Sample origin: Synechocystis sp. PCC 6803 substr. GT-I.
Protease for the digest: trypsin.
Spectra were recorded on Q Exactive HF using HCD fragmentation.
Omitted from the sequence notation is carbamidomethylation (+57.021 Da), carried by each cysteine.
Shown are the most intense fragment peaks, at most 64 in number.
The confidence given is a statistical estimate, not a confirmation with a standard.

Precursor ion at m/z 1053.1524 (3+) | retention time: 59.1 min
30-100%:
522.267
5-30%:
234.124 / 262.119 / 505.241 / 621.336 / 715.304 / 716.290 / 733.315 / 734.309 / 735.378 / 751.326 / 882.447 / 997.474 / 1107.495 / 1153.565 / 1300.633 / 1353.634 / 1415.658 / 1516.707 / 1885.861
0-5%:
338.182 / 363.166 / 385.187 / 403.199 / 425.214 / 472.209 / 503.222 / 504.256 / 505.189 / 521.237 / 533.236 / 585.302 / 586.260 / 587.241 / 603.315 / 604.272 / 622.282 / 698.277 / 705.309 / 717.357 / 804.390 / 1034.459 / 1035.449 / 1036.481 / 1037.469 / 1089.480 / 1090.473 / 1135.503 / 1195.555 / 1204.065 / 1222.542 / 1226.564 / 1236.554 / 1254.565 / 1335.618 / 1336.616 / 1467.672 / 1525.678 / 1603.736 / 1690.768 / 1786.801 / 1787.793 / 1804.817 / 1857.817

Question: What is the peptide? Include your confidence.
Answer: NFTGTTEPGFTSINSSTDFVGDFNVPSYR
Assignment confidence: near certain

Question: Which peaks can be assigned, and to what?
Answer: 234.124: a2, 262.119: b2, 338.182: y2, 363.166: b3, 403.199: internal PGFT, 425.214: y3, 503.222: b5-H2O, 504.256: y4-H2O, 505.241: y4-NH3, 521.237: b5, 522.267: y4, 603.315: internal PGFTSI, 604.272: b6-H2O, 621.336: y5, 622.282: b6, 733.315: b7-H2O, 735.378: y6, 751.326: b7, 882.447: y7, 997.474: y8, 1034.459: b10-H2O, 1035.449: b10-NH3, 1036.481: y9-H2O, 1037.469: y9-NH3, 1135.503: b11-H2O, 1153.565: y10, 1195.555: y22-NH3 2+, 1204.065: y22 2+, 1222.542: b12-H2O, 1300.633: y11, 1335.618: b13-H2O, 1336.616: b13-NH3, 1353.634: b13, 1415.658: y12, 1467.672: b14, 1516.707: y13, 1603.736: y14, 1690.768: y15, 1786.801: y16-H2O, 1787.793: y16-NH3, 1804.817: y16, 1857.817: b18

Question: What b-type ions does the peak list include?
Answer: b2, b3, b5, b6, b7, b13, b14 and b18.

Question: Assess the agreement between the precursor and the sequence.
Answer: The expected m/z is 1053.1510, making the error +1.3 ppm.